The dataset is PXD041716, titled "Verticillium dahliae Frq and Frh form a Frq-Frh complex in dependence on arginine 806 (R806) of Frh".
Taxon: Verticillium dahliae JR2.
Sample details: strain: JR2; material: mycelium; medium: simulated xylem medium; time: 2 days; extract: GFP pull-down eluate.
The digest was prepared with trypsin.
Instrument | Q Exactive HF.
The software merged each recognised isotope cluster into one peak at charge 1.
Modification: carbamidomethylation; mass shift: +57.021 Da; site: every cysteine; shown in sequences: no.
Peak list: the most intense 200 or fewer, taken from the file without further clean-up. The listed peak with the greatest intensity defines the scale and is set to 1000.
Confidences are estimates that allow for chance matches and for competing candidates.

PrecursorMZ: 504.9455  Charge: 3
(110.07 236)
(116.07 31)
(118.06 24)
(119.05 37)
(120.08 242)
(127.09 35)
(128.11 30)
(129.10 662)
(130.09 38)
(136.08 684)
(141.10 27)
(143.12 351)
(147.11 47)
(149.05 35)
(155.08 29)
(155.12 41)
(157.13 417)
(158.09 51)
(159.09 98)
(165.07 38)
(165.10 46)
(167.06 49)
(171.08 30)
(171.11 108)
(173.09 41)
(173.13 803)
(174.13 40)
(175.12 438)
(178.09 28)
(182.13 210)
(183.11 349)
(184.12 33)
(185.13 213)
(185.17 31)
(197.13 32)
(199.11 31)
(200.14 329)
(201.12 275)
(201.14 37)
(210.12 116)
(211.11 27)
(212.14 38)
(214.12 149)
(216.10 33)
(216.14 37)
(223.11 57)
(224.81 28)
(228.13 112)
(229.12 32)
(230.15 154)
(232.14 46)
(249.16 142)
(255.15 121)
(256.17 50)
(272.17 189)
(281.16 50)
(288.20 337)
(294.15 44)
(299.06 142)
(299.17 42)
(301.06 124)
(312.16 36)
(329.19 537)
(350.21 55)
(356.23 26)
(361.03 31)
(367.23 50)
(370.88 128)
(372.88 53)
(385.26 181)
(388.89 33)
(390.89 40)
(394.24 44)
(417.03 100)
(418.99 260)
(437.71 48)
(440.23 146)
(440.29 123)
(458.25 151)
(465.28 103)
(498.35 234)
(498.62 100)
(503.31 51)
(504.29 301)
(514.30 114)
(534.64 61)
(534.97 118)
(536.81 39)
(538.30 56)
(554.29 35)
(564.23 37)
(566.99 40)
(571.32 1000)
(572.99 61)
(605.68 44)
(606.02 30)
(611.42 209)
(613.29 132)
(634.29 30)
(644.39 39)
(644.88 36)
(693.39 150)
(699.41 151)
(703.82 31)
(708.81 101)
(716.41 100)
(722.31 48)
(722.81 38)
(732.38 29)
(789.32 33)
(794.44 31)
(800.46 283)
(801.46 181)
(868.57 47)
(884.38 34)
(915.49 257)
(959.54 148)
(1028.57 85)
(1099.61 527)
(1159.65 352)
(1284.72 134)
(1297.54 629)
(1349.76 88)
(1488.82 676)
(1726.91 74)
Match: YSQEHGSILIIPR - almost certain, 98%
Modified residues: none
Formula: C68H109N19O20
Calculated monoisotopic mass: 1511.8096 Da
Mass error: +3.3 ppm
Matched intensity: 15%
Bonds covered: 9 of 12
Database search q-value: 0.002
Neutral mass: 1511.815 Da
Termini: one end was not made by the enzyme
Residues the ladder does not order: S2-E4, G6-S7
Identified fragments:
* 110.07 = immonium H
* 136.08 = immonium Y
* 158.09 = y1-NH3
* 175.12 = y1
* 223.11 = a2
* 255.15 = y2-NH3
* 272.17 = y2
* 385.26 = y3
* 498.35 = y4
* 503.31 = y9^2
* 611.42 = y5
* 789.32 = b7
* 868.57 = y8
* 1349.76 = y12